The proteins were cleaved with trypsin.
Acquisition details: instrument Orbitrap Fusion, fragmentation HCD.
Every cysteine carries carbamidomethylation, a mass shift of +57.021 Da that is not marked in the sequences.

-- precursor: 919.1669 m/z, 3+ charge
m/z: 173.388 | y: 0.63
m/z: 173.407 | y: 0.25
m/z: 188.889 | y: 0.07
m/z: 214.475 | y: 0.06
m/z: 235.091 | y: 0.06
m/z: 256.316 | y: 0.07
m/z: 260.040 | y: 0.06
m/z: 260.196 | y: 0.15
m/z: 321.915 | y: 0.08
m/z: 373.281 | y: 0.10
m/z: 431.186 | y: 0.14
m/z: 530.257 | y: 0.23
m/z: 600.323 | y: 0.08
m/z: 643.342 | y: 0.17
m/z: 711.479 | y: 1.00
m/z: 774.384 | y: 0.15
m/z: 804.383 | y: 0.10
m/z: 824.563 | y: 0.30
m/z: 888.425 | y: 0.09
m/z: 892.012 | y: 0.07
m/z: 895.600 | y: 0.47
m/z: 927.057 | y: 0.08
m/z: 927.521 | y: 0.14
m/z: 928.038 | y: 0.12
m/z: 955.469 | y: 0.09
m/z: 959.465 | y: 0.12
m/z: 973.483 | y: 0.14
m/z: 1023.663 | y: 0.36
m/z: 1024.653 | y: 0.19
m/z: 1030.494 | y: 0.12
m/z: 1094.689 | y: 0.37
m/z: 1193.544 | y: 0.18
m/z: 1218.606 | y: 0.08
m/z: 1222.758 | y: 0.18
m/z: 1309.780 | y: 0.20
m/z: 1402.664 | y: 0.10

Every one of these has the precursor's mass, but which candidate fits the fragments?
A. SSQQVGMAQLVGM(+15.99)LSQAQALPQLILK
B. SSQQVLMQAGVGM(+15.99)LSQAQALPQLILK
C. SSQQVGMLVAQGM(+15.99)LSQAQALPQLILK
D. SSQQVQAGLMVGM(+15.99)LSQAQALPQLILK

(B)
Counting the matched b and y ions gives 12 for A, 17 for B, 11 for C and 12 for D.

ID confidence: 0.99
Peaks accounted for: 260.196 = y2 | 373.281 = y3 | 431.186 = b4 | 530.257 = b5 | 643.342 = b6 | 711.479 = y6 | 774.384 = b7 | 824.563 = y7 | 892.012 = y17++ | 895.600 = y8 | 927.521 = y18++ | 955.469 = b9-H2O | 973.483 = b9 | 1023.663 = y9 | 1030.494 = b10 | 1094.689 = y10 | 1222.758 = y11 | 1309.780 = y12